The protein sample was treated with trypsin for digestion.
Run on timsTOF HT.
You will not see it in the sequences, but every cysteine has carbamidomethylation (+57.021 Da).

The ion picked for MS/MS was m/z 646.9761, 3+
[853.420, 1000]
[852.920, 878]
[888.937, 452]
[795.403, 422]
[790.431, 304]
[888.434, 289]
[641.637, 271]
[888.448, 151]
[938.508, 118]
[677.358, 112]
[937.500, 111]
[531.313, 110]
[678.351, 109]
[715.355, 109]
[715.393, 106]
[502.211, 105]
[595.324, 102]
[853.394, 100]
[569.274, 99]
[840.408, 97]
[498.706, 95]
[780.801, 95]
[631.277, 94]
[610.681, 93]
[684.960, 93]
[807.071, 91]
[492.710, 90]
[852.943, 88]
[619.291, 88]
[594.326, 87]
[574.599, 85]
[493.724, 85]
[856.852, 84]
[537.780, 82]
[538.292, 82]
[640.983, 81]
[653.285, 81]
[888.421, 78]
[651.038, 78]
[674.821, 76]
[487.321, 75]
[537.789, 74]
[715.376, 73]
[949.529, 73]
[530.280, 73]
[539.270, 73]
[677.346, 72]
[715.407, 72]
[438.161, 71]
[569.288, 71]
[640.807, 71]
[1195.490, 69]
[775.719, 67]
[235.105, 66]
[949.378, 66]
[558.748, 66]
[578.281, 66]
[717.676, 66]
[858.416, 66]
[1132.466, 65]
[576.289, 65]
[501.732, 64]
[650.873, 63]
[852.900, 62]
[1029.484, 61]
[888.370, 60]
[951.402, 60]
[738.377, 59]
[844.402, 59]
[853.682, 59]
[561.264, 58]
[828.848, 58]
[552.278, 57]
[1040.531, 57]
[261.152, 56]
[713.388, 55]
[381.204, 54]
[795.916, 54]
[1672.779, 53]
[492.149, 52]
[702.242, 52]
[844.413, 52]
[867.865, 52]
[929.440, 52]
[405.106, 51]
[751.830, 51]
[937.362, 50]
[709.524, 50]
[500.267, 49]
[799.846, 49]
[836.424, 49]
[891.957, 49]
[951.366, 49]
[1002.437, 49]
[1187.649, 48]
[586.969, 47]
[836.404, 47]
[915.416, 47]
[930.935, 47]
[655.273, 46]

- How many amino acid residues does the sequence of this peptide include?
  16 residues.

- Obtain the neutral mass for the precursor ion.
  Take the m/z, subtract 1.00728, multiply what remains by 3, and you get 1937.906 Da.

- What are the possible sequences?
  YADCEIIHFLTLSDNK [0.99]

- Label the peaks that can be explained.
  853.420 -> y14++ isotope, 852.920 -> y14++, 888.937 -> y15++ isotope, 795.403 -> y13++, 790.431 -> y7, 888.434 -> y15++, 938.508 -> y8 isotope, 937.500 -> y8, 715.393 -> y12++, 492.710 -> b8-H2O++, 594.326 -> y10++, 537.780 -> y9++, 640.983 -> parent-H2O+++, 677.346 -> y6, 235.105 -> b2, 576.289 -> y5, 650.873 -> y11++, 844.402 -> y14-NH3++, 261.152 -> y2, 492.149 -> b4-H2O, 405.106 -> internal DCE, 1002.437 -> b8, 1187.649 -> y10

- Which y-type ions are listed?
  y2, y5, y6, y7, y8, y9, y10, y11, y12, y13, y14 and y15.

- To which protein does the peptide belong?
  Butyrate:acetyl-CoA coenzyme A-transferase (NEF87_002049, A0ABY6HTJ0), residues 59 to 74.

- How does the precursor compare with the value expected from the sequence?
  The calculated m/z comes out at 646.9804, for an error of -6.6 ppm.